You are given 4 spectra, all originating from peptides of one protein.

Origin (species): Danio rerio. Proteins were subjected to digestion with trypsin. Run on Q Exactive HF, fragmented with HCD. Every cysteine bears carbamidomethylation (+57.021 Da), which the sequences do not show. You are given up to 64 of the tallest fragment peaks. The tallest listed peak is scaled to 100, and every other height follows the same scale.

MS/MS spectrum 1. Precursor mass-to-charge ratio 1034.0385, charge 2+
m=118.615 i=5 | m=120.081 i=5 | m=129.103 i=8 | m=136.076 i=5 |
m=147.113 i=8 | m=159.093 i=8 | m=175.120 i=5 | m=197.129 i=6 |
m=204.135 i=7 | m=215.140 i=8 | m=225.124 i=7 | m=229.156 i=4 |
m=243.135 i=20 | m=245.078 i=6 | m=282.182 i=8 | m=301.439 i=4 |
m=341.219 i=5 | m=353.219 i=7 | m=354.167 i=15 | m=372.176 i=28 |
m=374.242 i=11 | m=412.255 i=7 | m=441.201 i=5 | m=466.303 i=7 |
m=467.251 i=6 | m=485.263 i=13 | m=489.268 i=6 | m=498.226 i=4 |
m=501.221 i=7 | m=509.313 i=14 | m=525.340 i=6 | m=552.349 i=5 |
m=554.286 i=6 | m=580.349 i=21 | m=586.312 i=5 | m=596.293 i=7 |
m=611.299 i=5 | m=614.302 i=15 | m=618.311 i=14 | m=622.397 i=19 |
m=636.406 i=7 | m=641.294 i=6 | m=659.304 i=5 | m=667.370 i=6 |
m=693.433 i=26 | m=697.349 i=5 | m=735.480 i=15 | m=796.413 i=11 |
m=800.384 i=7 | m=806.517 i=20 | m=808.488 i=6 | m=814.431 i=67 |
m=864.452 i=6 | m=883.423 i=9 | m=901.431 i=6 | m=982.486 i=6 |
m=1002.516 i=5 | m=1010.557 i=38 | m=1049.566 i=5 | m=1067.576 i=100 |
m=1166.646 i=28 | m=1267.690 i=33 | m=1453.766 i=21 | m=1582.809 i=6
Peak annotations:
- 129.103: y1-H2O
- 147.113: y1
- 159.093: imm W
- 197.129: int PV
- 204.135: y2
- 215.140: a2
- 225.124: b2-H2O
- 243.135: b2
- 245.078: int ED
- 353.219: int VGPV
- 354.167: b3-H2O
- 372.176: b3
- 374.242: y4
- 441.201: int PVED
- 467.251: b4-H2O
- 485.263: b4
- 489.268: y5
- 586.312: a5
- 596.293: b5-H2O
- 614.302: b5
- 618.311: y6
- 796.413: y8-H2O
- 800.384: b6
- 814.431: y8
- 883.423: b7-H2O
- 901.431: b7
- 982.486: b8-H2O
- 1010.557: y10
- 1049.566: y11-H2O
- 1067.576: y11
- 1166.646: y12
- 1267.690: y13
- 1453.766: y14
- 1582.809: y15
Candidate: ELELEWTVGPVPVEDGLGK [near certain]

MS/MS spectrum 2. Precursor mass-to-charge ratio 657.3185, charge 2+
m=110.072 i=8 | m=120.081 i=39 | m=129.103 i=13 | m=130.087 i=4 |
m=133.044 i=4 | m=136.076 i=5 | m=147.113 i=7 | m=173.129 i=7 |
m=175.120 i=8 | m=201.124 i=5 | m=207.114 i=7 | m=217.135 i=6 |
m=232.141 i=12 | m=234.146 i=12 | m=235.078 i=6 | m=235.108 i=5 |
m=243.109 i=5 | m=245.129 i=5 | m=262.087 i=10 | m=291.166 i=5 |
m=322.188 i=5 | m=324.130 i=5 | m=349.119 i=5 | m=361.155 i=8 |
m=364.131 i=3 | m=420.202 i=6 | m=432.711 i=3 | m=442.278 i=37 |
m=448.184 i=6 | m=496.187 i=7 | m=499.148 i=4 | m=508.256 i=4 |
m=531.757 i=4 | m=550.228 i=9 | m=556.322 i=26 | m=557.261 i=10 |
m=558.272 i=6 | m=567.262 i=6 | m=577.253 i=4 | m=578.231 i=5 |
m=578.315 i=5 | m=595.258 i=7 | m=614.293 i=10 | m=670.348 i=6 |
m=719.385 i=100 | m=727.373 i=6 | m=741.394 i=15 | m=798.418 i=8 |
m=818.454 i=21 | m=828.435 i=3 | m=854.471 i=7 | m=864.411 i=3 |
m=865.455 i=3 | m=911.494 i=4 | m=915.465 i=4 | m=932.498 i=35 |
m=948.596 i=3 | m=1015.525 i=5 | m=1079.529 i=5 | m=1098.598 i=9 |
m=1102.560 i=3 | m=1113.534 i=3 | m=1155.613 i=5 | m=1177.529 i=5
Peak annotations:
- 120.081: imm F
- 136.076: imm Y
- 175.120: y1
- 207.114: a2
- 232.141: y2
- 235.078: int SM[Oxidation]
- 235.108: b2
- 262.087: int M[Oxidation]N
- 349.119: int SM[Oxidation]N
- 361.155: int M[Oxidation]NV
- 364.131: b3-H2O
- 442.278: y4
- 448.184: int SM[Oxidation]NV
- 496.187: b4
- 531.757: y9-NH3++
- 556.322: y5
- 567.262: a5
- 578.231: b5-NH3
- 595.258: b5
- 719.385: y6
- 818.454: y7
- 915.465: y8-NH3
- 932.498: y8
- 1079.529: y9
- 1102.560: y10-CH4SO
Candidate: FSM[Oxidation]NVYNPLGR [near certain]

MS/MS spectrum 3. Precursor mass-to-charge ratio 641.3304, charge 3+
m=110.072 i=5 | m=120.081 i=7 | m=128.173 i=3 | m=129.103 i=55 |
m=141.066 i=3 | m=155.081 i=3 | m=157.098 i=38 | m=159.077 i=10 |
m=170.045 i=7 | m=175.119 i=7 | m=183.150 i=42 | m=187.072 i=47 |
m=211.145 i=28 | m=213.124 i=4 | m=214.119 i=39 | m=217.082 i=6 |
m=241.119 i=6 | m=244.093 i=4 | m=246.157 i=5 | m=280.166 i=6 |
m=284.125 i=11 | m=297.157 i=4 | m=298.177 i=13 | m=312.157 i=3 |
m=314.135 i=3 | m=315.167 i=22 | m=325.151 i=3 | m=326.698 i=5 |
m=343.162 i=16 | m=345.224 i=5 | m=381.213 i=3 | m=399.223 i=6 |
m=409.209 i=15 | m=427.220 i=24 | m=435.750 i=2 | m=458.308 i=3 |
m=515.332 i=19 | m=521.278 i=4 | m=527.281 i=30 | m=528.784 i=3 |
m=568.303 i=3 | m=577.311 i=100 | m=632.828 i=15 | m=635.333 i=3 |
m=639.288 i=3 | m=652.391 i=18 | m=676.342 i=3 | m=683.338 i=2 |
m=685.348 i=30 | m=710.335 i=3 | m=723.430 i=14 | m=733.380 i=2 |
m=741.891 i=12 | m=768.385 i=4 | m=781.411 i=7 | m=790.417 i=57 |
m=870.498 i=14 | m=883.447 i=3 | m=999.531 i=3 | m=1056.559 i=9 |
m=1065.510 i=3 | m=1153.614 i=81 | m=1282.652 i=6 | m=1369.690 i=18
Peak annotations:
- 110.072: imm H
- 120.081: imm F
- 129.103: a2
- 155.081: int PG
- 157.098: b2
- 159.077: int GE-CO
- 175.119: y1
- 183.150: int PL-CO
- 187.072: int GE
- 211.145: int PL
- 214.119: b3
- 217.082: int SE
- 246.157: y2
- 280.166: int PLS-H2O
- 284.125: int GEP
- 298.177: int PLS
- 314.135: int SEP
- 315.167: a4
- 325.151: b4-H2O
- 326.698: y6++
- 343.162: b4
- 345.224: y3
- 427.220: int EPLS
- 435.750: y8++
- 458.308: y4
- 515.332: y5
- 528.784: y10++
- 568.303: y11-H2O++
- 577.311: y11++
- 632.828: y12-H2O++
- 635.333: precursor-H2O+++
- 639.288: int PGEFAH
- 652.391: y6
- 676.342: y13-H2O++
- 685.348: y13++
- 723.430: y7
- 733.380: y14-NH3++
- 741.891: y14++
- 781.411: y15-H2O++
- 790.417: y15++
- 870.498: y8
- 883.447: y17++
- 999.531: y9
- 1056.559: y10
- 1153.614: y11
- 1282.652: y12
- 1369.690: y13
Candidate: GVGEPLSEPGEFAHGLVAR [near certain]

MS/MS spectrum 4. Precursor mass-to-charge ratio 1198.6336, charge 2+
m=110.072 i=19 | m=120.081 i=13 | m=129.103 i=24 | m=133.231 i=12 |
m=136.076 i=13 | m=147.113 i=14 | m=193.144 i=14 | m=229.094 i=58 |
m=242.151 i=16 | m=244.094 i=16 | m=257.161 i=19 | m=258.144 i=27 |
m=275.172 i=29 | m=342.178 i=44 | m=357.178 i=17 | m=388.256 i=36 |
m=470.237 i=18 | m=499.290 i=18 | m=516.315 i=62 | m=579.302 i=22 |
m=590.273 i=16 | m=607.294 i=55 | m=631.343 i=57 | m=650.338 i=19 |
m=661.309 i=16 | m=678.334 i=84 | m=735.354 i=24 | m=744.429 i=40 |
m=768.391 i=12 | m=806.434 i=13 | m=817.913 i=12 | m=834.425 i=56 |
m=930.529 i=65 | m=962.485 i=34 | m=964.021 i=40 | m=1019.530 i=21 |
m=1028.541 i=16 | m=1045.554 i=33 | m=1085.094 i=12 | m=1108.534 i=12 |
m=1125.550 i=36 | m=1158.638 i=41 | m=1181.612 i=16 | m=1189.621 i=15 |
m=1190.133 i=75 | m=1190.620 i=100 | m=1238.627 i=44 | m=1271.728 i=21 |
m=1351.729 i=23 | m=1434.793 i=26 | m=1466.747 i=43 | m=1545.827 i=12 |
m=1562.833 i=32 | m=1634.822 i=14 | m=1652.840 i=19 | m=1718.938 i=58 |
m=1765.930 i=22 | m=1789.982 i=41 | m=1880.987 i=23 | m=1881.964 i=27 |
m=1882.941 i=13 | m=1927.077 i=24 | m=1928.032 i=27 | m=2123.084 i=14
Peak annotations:
- 110.072: imm H
- 129.103: y1-H2O
- 136.076: imm Y
- 147.113: y1
- 229.094: b2
- 242.151: int IQ
- 244.094: int DQ
- 257.161: y2-H2O
- 258.144: y2-NH3
- 275.172: y2
- 342.178: b3
- 357.178: int IDQ
- 388.256: y3
- 470.237: b4
- 499.290: y4-NH3
- 516.315: y4
- 579.302: a5
- 590.273: b5-NH3
- 607.294: b5
- 631.343: y5
- 650.338: a6
- 661.309: b6-NH3
- 678.334: b6
- 735.354: b7
- 744.429: y6
- 768.391: b14-H2O++
- 806.434: a8
- 817.913: b15-H2O++
- 834.425: b8
- 930.529: y8
- 962.485: b9
- 964.021: y17++
- 1019.530: y18-NH3++
- 1028.541: y9-NH3
- 1045.554: y9
- 1108.534: b10-NH3
- 1125.550: b10
- 1158.638: y10
- 1189.621: precursor-H2O++
- 1190.133: precursor-NH3++
- 1238.627: b11
- 1271.728: y11
- 1351.729: b12
- 1434.793: y12
- 1466.747: b13
- 1545.827: y13-NH3
- 1562.833: y13
- 1634.822: b15-H2O
- 1652.840: b15
- 1718.938: y15
- 1765.930: b16
- 1789.982: y16
Candidate: NNIQHAGVQYILDSVIDQLQK [near certain]

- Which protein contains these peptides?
  Alpha-mannosidase (man2b1, A0A8M2BH83).

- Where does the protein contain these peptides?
  NNIQHAGVQYILDSVIDQLQK (71-91), FSMNVYNPLGR (491-501), ELELEWTVGPVPVEDGLGK (691-709), GVGEPLSEPGEFAHGLVAR (806-824).

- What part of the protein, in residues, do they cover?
  Coverage = 70/984 residues = 7%.